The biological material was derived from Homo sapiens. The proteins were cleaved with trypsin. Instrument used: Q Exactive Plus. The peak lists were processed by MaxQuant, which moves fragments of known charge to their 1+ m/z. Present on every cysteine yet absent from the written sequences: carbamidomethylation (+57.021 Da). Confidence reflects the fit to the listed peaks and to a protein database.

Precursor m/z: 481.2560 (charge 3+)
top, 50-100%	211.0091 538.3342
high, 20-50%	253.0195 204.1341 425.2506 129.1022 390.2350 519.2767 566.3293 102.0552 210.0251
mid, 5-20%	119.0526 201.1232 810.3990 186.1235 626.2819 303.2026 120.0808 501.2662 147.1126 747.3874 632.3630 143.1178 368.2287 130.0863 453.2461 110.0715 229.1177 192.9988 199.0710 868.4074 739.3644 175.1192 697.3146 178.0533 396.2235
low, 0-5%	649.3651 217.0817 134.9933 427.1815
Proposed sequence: LGKD[-18.0106]AVEDLESVGK, medium
Annotation:
- y1, 147.1126
- y2, 204.1341
- y3, 303.2026
- y4, 390.2350
- y5, 519.2767
- y6, 632.3630
- y7, 747.3874
- b4, 396.2235
- b6, 566.3293
- b8, 810.3990
- y1-H2O, 129.1022
- y1-NH3, 130.0863
- y2-H2O, 186.1235
- y5-H2O, 501.2662
- a2, 143.1178
- a4, 368.2287
- a6, 538.3342
- imm. E, 102.0552